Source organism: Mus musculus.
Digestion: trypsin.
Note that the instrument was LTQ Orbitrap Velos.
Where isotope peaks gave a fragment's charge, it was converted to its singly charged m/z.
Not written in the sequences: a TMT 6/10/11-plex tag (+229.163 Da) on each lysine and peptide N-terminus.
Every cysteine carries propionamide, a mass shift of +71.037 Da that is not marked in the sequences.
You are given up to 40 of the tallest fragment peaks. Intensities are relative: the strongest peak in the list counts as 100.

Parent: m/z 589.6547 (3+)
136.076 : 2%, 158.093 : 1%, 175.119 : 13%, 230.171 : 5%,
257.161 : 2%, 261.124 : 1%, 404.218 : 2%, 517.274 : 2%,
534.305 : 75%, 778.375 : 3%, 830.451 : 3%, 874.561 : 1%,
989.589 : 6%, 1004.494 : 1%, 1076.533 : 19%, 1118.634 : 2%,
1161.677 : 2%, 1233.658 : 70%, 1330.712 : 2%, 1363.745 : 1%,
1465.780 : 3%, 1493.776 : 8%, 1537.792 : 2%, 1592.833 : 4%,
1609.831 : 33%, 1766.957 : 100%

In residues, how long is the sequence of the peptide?
Its length is 10 residues.

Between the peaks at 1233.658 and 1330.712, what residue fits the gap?
Gap 97.054: proline (P), residue mass 97.053.

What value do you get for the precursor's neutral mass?
1765.942 Da, found by subtracting 1.00728 from the m/z and multiplying the difference by 3.

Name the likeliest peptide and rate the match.
CLKDEDPYVR 99%

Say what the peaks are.
175.119 y1 | 534.305 y4 | 778.375 y6 | 1363.745 y9 | 404.218 b1 | 874.561 b3 | 989.589 b4 | 1118.634 b5 | 1233.658 b6 | 1330.712 b7 | 1493.776 b8 | 1592.833 b9 | 158.093 y1-NH3 | 257.161 y2-NH3 | 517.274 y4-NH3 | 1465.780 a8 | 1766.957 precursor | 261.124 internal-PY | 136.076 Y immonium | 230.171 intact tag

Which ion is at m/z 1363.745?
The ion y9 accounts for m/z 1363.745: the last 9 residues (LKDEDPYVR), charge 1+.

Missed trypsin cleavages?
1 missed: after K3.